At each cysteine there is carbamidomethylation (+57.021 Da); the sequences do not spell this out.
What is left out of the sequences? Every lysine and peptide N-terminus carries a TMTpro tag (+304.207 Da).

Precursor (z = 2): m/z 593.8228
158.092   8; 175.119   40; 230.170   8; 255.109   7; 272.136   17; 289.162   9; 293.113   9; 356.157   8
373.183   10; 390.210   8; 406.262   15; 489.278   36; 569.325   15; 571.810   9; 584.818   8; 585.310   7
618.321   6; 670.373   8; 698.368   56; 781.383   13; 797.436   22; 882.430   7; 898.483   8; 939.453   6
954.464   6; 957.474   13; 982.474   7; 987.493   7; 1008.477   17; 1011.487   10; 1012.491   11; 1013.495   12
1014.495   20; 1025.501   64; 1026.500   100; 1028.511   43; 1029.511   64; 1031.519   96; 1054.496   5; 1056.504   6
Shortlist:
1. TYEVTNR	99%
Mods: only the fixed ones
Chemical formula: C45[13C]7H84N12[15N]2O17
Precursor mass error: -0.3 ppm
Intensity explained: 34%
Bond coverage: 6 of 6
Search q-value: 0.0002
Precursor neutral mass: 1185.631 Da
Order taken from the database: none
Peak identities:
158.092   8 (y1-NH3); 175.119   40 (y1); 230.170   8 (?); 255.109   7 (?); 272.136   17 (y2-NH3); 289.162   9 (y2); 293.113   9 (?); 356.157   8 (?)
373.183   10 (y3-NH3); 390.210   8 (y3); 406.262   15 (b1); 489.278   36 (y4); 569.325   15 (b2); 571.810   9 (?); 584.818   8 (precursor-H2O 2+); 585.310   7 (precursor-NH3 2+)
618.321   6 (y5); 670.373   8 (a3); 698.368   56 (b3); 781.383   13 (y6); 797.436   22 (b4); 882.430   7 (?); 898.483   8 (b5); 939.453   6 (?)
954.464   6 (?); 957.474   13 (?); 982.474   7 (?); 987.493   7 (?); 1008.477   17 (?); 1011.487   10 (?); 1012.491   11 (?); 1013.495   12 (?)
1014.495   20 (?); 1025.501   64 (?); 1026.500   100 (?); 1028.511   43 (?); 1029.511   64 (?); 1031.519   96 (?); 1054.496   5 (?); 1056.504   6 (?)

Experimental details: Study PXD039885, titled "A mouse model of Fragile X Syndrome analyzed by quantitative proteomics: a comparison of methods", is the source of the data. Sample organism: Mus musculus. Cryopulverized cerebellum lysed by sonication, DTT/CAA, SP3 cleanup and on-bead Trypsin/LysC digestion; TMTpro labeling and high pH reverse phase fractionation; EASY-nLC 1200, 50 cm EASY-Spray column, Orbitrap Eclipse with MS2, SPS-MS3 or RTS-MS3 acquisition. The sample: material: cerebellum; tmt mix: wild type and Fmr1 knockout. The proteins had been digested by trypsin. Spectra from Orbitrap Eclipse, fragmentation method HCD.